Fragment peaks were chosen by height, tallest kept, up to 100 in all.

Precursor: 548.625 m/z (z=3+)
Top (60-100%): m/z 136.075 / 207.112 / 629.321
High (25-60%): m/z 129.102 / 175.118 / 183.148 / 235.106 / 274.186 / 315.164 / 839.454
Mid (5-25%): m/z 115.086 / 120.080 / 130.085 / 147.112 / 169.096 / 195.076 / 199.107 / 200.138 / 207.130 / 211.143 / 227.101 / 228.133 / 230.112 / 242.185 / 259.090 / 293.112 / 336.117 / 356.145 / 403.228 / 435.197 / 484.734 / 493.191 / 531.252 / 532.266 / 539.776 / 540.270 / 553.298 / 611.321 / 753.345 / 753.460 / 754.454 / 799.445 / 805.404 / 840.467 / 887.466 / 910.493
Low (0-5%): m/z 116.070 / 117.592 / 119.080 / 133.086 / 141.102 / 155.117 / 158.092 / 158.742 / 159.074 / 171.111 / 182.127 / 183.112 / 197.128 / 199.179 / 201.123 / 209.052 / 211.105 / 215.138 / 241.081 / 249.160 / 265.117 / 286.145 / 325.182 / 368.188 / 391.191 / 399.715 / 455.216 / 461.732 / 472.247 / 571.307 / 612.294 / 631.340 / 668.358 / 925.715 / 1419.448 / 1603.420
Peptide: AYEELKAPLPEEVR, probability 0.99
Mods: none; Backbone bonds with an ion: 9 of 13; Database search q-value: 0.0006; From protein: Putative DNA polymerase IV, family X (N-terminal) (NITMOv2_3557, A0A0K2GGJ0); Location: 86-99; Protein's organism: Nitrospira moscoviensis; Neutral mass: 1642.853 Da; Order not fixed by the main ion series: A1-Y2, L5-K6, P8-L9
Matched peaks: 136.075 (imm(Y)), 141.102 (internal AP-28), 158.092 (y1-17), 169.096 (internal AP), 175.118 (y1), 183.148 (internal PL-28), 199.107 (internal PE-28), 200.138 (internal KA), 207.112 (a2), 211.143 (internal PL), 227.101 (internal PE), 235.106 (b2), 241.081 (internal EE-18), 242.185 (internal LK), 259.090 (internal EE), 265.117 (internal YE-28), 274.186 (y2), 293.112 (internal YE), 315.164 (y5^2+), 356.145 (internal PEE), 403.228 (y3), 493.191 (b4), 532.266 (y4), 612.294 (y5-17), 629.321 (y5), 805.404 (b7), 839.454 (y7), 910.493 (y8)

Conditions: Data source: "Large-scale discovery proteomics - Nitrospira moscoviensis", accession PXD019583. This one is from Nitrospira moscoviensis. Experimental condition: run type: fraction series; strain: M-1; genome: NZ_CP011801.1; material: cells; medium: NOB mineral salts medium with nitrite; setting: membrane bioreactor, steady state; extract: soluble protein fraction, high pH reversed-phase fractionated; fraction: high pH fraction 3. The peptides come from proteins digested with trypsin. For these measurements the instrument was Q Exactive.